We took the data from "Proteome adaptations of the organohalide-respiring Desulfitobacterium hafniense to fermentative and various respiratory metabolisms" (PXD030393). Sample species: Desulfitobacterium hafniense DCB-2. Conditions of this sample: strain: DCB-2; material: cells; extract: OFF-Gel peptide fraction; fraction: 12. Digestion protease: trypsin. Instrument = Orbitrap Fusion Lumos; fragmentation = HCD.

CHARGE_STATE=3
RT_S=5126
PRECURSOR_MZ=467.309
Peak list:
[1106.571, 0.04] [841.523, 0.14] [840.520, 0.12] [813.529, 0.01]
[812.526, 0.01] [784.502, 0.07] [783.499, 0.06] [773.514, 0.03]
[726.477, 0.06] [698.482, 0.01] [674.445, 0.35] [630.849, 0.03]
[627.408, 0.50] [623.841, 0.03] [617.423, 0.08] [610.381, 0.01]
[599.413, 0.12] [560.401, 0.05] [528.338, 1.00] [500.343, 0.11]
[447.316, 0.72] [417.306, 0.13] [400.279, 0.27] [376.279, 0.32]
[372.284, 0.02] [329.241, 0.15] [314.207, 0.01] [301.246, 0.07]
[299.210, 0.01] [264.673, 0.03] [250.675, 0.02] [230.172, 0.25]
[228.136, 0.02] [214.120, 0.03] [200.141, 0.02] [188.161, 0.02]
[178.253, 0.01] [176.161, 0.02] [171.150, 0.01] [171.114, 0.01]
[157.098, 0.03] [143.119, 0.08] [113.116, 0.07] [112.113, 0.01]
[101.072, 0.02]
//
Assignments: 528.338 b3, 447.316 y2, 627.408 b4, 674.445 y5, 376.279 y1, 400.279 b2, 230.172 whole tag, 329.241 b1, 599.413 y4-H2O, 840.520 b7, 500.343 a3, 143.119 internal GI-CO, 617.423 y4, 301.246 a1, 783.499 b6, 726.477 b5, 560.401 y3, 773.514 y6, 214.120 internal VGG, 157.098 internal VG, 372.284 a2, 228.136 internal QV, 101.072 Q immonium, 200.141 internal QV-CO, 812.526 a7, 171.114 internal GI, 698.482 a5, 610.381 b4-NH3
Putative peptide: [TMT6plex]-VAQVVGGIAK[TMT6plex] (prob. 99%)
Modifications: a TMT 6/10/11-plex tag on the N-terminus and a TMT 6/10/11-plex tag on K10; Intensity explained: 87%; Bonds covered: 9 of 9; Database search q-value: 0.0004; Protein's organism: Desulfitobacterium hafniense; Observed mass: 1398.905 Da; Residues the ladder does not order: none